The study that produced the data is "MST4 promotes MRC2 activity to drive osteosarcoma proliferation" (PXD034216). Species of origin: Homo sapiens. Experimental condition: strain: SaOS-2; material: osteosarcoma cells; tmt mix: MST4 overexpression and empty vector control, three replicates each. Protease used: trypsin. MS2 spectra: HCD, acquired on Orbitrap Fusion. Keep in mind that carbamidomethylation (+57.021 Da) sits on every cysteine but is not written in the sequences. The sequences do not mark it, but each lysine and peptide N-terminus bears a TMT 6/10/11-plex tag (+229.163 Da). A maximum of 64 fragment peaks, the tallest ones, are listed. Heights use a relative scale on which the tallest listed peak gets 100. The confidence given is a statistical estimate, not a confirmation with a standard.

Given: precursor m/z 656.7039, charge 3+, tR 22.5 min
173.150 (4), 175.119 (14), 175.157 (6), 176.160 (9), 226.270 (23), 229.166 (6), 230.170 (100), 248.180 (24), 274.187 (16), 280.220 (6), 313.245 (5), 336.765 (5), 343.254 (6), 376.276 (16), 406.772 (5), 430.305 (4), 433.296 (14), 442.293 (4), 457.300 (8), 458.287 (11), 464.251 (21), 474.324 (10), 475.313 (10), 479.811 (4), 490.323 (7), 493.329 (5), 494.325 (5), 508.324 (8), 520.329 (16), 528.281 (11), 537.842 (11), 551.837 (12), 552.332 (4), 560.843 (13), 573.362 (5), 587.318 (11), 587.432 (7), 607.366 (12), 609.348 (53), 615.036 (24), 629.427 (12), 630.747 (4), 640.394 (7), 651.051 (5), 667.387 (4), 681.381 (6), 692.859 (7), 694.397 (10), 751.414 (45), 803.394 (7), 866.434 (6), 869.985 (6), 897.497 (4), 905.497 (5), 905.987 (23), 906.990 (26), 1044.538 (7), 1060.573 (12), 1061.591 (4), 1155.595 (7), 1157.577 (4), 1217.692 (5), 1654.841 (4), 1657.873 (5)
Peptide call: KLGGSGGSN(deam)GSSSGK
Chance of being right: 99%
Other candidates: n/a
Molecular formula: C73[13C]12H145N20[15N]3O29; Mass error: +0.3 ppm; Intensity explained: 42%; Bond coverage: 10 of 14; Protein match: RNA-binding protein 15 (RBM15, Q96T37); Residues: 73-87; Observed mass: 1967.090 Da
Peaks accounted for: 230.170 is tag ion, 609.348 is b9++, 751.414 is y6, 376.276 is y1, 520.329 is y3, 433.296 is y2, 607.366 is y4, 551.837 is b8++, 694.397 is y5, 508.324 is b7++, 587.432 is b1, 866.434 is y7, 681.381 is b11++, 1217.692 is b9, 479.811 is b6++, 442.293 is b5-H2O++